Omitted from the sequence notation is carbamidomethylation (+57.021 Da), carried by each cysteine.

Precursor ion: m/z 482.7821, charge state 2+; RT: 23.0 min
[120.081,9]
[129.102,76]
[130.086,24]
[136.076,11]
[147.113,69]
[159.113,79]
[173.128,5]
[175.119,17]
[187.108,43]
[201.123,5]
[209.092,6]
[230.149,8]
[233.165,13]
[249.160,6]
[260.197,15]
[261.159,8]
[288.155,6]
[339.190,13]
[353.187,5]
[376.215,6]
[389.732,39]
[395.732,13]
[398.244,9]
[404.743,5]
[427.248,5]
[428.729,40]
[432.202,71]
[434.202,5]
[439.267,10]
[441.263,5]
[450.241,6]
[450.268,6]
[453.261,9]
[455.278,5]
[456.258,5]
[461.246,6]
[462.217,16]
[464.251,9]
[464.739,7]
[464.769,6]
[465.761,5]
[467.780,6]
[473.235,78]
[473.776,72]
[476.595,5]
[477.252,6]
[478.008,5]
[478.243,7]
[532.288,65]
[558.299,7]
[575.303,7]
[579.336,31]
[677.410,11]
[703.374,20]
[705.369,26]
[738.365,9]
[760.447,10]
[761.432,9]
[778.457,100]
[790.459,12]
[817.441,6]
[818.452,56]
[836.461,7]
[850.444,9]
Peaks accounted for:
mz,ion
120.081,imm F
129.102,y1-H2O
130.086,y1-NH3
147.113,y1
159.113,a2
173.128,VT-CO internal
187.108,b2
201.123,VT internal
233.165,FI-CO internal
260.197,y2
261.159,FI internal
288.155,b3
353.187,b6++
389.732,y6++
439.267,y7++
473.776,parent-H2O++
558.299,b5
677.410,y5
705.369,b6
760.447,y6-H2O
761.432,y6-NH3
778.457,y6
790.459,a7
818.452,b7
Peptide: SVTNRFIK, 0.99
Modified residues: none | Formula: C43H73N13O12 | Calculated mass: 963.5502 Da | Precursor mass error: -0.5 ppm | Intensity explained: 56%

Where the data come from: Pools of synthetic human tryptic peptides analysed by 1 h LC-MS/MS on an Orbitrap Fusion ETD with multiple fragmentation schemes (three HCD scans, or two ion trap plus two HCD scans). The sample: run type: standard. Fragmented using HCD. Origin: chemical peptide synthesis.